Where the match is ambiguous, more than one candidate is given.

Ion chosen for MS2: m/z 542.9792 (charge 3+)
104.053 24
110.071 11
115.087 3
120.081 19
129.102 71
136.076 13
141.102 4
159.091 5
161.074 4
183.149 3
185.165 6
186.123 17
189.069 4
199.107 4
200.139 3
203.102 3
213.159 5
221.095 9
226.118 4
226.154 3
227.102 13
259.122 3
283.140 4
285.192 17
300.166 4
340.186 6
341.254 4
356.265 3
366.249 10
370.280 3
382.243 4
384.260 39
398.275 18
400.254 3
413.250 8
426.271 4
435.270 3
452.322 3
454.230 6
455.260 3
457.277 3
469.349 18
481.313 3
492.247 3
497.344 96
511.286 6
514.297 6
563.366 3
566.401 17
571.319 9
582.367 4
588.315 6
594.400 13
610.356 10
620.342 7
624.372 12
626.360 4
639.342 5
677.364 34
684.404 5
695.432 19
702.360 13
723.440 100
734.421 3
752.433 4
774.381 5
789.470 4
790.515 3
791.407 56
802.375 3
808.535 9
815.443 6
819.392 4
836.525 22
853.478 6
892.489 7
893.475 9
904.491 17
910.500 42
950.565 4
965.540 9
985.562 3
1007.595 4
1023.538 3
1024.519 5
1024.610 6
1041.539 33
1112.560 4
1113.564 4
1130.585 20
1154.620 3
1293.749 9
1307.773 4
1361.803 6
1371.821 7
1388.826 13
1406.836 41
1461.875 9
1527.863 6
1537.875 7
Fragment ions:
221.095: y2
492.247: y5
620.342: y6
677.364: y7
791.407: y8
904.491: y9
1130.585: y11
1527.863: y15
285.192: b3
384.260: b4
497.344: b5
594.400: b6
723.440: b7
836.525: b8
950.565: b9
1007.595: b10
1406.836: b14
1537.875: b15
774.381: y8-NH3
1113.564: y11-NH3
366.249: b4-H2O
1388.826: b14-H2O
129.102: a2
356.265: a4
469.349: a5
566.401: a6
161.074: GM-CO internal
185.165: VI-CO internal
186.123: GK internal
189.069: GM internal
199.107: PE-CO internal
213.159: VI internal
227.102: PE internal
300.166: NGK internal
340.186: IPE internal
341.254: KVI internal
398.275: GKVI internal
400.254: GKLT internal
413.250: LNGK internal
454.230: PELN internal
639.342: PELNGK internal
104.053: M immonium
Possible sequences: {"VGKVIPELNGKLTGMA": 0.99}
Modified residues: none
Molecular formula: C72H127N19O21S
Calculated mass: 1625.9175 Da
Share of listed intensity explained: 66%
Bond coverage: 12 of 15
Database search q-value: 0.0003
Neutral mass: 1625.916 Da
Stretches of unproven order: G2-K3, L12-G14

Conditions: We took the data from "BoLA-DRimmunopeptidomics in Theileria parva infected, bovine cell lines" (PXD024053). The specimen is from Bos taurus. Prep note: protease digestion skipped.